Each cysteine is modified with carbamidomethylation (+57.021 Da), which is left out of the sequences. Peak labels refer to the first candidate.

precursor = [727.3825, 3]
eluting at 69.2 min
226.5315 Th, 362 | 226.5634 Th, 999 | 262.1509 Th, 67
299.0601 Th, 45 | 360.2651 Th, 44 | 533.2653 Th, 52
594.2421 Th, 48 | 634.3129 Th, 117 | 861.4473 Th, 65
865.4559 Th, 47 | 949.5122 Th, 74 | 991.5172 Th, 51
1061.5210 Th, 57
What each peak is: {"y2": 262.1509, "y5": 533.2653, "y6": 634.3129, "y8": 861.4473, "y10": 1061.5210, "b9": 949.5122}
Leading candidate: LEHTIANLGVAAENLTAAESR [90%]
Formula: C92H154N28O33 | Precursor mass error: +1.1 ppm | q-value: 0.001 | Precursor neutral mass: 2179.126 Da | Stretches of unproven order: L1-G9, V10-A11, A12-E13, N14-L15, A17-E19, S20-R21

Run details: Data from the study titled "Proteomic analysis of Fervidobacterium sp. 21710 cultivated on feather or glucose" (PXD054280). Recorded for this sample: organism: Fervidobacterium sp; strain: DSM 21710; genome: CP126500. Digestion: trypsin. Mass spectrometer used: Orbitrap Exploris 480.